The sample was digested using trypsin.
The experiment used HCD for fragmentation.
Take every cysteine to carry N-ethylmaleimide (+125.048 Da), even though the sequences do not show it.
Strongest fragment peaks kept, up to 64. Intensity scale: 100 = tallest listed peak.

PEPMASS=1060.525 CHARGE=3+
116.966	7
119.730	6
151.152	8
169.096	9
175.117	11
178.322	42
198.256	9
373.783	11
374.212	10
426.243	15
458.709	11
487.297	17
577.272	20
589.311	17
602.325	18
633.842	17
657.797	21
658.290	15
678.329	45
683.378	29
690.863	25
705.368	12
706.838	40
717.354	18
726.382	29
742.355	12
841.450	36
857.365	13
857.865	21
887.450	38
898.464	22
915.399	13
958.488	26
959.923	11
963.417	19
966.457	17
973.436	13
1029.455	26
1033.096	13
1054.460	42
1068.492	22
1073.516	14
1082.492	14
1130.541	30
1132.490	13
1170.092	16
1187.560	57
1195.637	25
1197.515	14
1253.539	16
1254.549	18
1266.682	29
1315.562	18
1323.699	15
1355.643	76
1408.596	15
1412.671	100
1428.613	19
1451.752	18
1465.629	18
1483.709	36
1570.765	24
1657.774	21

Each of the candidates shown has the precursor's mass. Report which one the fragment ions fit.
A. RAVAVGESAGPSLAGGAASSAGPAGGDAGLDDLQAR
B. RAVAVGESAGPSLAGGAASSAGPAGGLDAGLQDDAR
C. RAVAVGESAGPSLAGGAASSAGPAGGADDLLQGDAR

A.

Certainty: 99%
Matched peaks: 1412.671 y15, 1355.643 y14, 1187.560 y12, 678.329 y14++, 706.838 y15++, 887.450 y8, 1483.709 y16, 841.450 b9, 1130.541 y11, 1266.682 b14, 726.382 b17++, 683.378 b7, 958.488 y9, 1195.637 b13, 690.863 b16++, 898.464 b10, 1657.774 y18, 717.354 y6, 1451.752 b17, 602.325 y5, 487.297 y4, 589.311 b13-H2O++, 633.842 b14++, 1323.699 b15, 1073.516 y10, 742.355 y16++, 175.117 y1, 374.212 y3, 169.096 internal PA